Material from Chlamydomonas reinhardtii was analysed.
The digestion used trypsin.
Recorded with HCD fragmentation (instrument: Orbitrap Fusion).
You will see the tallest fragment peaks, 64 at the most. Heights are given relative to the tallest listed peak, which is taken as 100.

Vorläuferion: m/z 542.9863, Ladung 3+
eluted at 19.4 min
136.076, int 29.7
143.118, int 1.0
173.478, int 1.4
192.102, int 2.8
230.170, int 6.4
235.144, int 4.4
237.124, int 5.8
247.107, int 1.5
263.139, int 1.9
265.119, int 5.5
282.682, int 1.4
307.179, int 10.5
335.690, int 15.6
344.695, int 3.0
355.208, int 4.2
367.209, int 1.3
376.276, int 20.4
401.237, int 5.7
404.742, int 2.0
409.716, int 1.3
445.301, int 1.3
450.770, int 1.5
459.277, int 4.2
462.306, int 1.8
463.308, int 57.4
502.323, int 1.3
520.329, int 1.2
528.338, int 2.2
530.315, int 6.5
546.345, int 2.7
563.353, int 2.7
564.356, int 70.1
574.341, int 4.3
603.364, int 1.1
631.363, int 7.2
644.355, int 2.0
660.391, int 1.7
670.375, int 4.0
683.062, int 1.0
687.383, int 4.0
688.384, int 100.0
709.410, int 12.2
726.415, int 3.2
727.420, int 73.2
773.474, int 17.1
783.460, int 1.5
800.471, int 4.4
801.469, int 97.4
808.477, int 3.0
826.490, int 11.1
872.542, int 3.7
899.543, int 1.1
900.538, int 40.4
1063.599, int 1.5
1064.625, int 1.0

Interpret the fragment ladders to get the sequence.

Precursor m/z = 542.9863, charge = 3+, neutral mass = 1625.937 Da.

y series, C-terminal end first, starting from the mass of water plus a proton (19.018):
y1 376.276: +357.258 = K(+229.16)
y2 463.308: +87.032 = S
y3 564.356: +101.048 = T
y4 727.420: +163.064 = Y
y5 826.490: +99.070 = V
The last y ion falls 800.45 short of MH+, which corresponds to an unresolved gap

b ions, from the N-terminus, starting at a proton (1.007):
b? 459.277: +458.270 = possibly Q + T, after taking off the terminal +229.16 (order not shown)
b? 530.315: +71.038 = A
b? 631.363: +101.048 = T
b? 688.384: +57.021 = G
b? 801.469: +113.085 = L/I
b? 900.538: +99.069 = V
b? 1063.599: +163.061 = Y
Subtract the last b ion from the whole peptide (MH+, less water): 545.33 = an unresolved gap

Reading, N- to C-terminus: [gap 458.270]ATGLVYTSK(tmt) (unresolved stretches are given as masses). Each L may be isoleucine.

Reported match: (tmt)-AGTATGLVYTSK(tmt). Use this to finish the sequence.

Gap 458.270 -> (tmt)-AGT (458.269)
Total: 1625.939 Da calculated, 1625.937 Da from the precursor.

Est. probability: 99%
Assigned peaks: {"b6": 688.384, "b7": 801.469, "y4": 727.420, "y3": 564.356, "y2": 463.308, "b8": 900.538, "Imm-Y": 136.076, "y1": 376.276, "a7": 773.474, "y4-H2O": 709.410, "y5": 826.490, "b5": 631.363, "b4": 530.315, "cleaved tag": 230.170, "internal YT-CO": 237.124, "internal YT": 265.119, "internal VY-CO": 235.144, "b3": 459.277, "y4-H2O^2+": 355.208, "b6-H2O": 670.375, "a8": 872.542, "y5-H2O": 808.477, "y3-H2O": 546.345, "y5-H2O^2+": 404.742, "internal VY": 263.139, "a6": 660.391, "internal YT-H2O": 247.107, "b7-H2O": 783.460, "b9": 1063.599, "y3^2+": 282.682, "a4": 502.323, "y2-H2O": 445.301, "a5": 603.364}